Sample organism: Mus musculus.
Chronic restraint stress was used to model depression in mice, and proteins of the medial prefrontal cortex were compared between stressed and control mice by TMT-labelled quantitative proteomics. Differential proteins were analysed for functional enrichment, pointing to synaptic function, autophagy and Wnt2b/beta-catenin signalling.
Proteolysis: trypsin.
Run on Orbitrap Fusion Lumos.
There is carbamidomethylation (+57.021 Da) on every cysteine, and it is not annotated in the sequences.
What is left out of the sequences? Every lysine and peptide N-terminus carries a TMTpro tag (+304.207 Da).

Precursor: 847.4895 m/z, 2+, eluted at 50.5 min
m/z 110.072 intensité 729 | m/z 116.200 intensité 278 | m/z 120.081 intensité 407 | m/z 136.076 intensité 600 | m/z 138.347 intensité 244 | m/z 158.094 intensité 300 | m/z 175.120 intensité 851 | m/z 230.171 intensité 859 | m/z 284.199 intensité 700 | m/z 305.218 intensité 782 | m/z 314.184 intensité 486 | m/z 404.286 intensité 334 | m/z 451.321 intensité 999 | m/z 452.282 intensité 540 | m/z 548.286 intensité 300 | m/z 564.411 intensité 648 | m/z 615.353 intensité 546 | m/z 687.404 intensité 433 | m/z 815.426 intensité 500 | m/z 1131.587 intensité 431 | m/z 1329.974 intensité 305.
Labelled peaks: immonium F at 120.08; immonium Y at 136.08; whole tag at 305.22; y1 at 451.32; b1 at 452.28; y2 at 564.41; b2 at 615.35; b4 at 815.43
Shortlist: {"FYAELSDLK": 0.99}
Elemental formula: C67[13C]14H126N12[15N]4O22; Share of listed intensity explained: 45%; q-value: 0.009; Protein match: EH domain-binding protein 1 (Ehbp1, Q69ZW3); Taxon: Mus musculus; Order not shown by the fragments: A3-E4, L5-D7